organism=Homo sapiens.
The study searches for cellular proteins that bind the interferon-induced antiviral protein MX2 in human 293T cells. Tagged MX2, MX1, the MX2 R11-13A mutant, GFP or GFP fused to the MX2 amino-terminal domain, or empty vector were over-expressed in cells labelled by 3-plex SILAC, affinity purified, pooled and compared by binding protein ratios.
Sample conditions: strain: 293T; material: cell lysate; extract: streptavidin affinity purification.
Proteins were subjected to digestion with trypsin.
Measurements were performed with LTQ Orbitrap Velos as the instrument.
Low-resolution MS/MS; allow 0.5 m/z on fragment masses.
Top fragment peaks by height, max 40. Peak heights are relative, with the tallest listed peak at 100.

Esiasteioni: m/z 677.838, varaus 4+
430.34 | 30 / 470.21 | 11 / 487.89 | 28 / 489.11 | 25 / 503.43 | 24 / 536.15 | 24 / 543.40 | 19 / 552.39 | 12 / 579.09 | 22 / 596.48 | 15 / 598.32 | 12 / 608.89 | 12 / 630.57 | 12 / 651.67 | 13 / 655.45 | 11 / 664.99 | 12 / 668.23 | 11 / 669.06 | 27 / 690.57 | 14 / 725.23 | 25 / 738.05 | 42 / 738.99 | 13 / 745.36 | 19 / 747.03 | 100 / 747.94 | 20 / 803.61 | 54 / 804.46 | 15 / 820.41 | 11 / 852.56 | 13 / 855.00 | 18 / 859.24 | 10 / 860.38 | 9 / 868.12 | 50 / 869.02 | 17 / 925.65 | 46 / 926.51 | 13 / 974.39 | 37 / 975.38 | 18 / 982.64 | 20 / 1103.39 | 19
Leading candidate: LRHEFHK[+58.0055]WSTIIENNFQEGHK
Match probability: 70%
Precursor neutral mass: 2707.323 Da
Assigned peaks:
* 430.34 = y7++
* 470.21 = y4+
* 536.15 = b4+
* 598.32 = y5+
* 630.57 = y15+++
* 655.45 = b15+++ or a5+
* 664.99 = y11++
* 725.23 = y17+++
* 745.36 = y6+
* 747.03 = b17+++ or b11++
* 820.41 = b6+
* 855.00 = b20+++
* 859.24 = y7+
* 868.12 = b13++
* 925.65 = b14++
* 982.64 = b15++